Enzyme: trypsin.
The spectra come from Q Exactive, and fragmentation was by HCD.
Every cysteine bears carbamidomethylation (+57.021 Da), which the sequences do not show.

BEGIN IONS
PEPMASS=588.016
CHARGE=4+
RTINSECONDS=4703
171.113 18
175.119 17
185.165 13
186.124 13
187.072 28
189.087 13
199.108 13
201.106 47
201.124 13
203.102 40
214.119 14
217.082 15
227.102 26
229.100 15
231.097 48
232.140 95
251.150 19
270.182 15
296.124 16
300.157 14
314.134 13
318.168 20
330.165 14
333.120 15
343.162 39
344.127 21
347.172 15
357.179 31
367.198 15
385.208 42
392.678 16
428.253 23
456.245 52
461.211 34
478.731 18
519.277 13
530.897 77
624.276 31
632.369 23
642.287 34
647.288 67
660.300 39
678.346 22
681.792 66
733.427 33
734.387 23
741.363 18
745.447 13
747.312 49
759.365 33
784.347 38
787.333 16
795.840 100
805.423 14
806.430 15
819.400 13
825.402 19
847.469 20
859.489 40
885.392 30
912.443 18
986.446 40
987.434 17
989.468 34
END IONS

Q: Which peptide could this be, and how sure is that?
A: {"SKMPESVPMDNFTTHWNDGR": "very high"}

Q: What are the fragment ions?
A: y1+ at 175.119 | y2+ at 232.140 | y4+ at 461.211 | y5+ at 647.288 | y6+ at 784.347 | y6++ at 392.678 | y7+ at 885.392 | y8+ at 986.446 | y10++ at 624.276 | y11++ at 681.792 | y12++ at 747.312 | y13++ at 795.840 | y13+++ at 530.897 | b3+ at 347.172 | b6+ at 660.300 | b7+ at 759.365 | y13-NH3++ at 787.333 | b2-NH3+ at 199.108 | b6-H2O+ at 642.287 | b7-H2O+ at 741.363 | int. ES-CO at 189.087 | int. MP-CO at 201.106 | int. TT at 203.102 | int. ES at 217.082 | int. PE at 227.102 | int. MP at 229.100 | int. PES-H2O at 296.124 | int. PES at 314.134 | int. PMD at 344.127

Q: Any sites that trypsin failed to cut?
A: It contains 1, located after K2.

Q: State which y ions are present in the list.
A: y1, y2, y4, y5, y6, y7, y8, y10, y11, y12 and y13.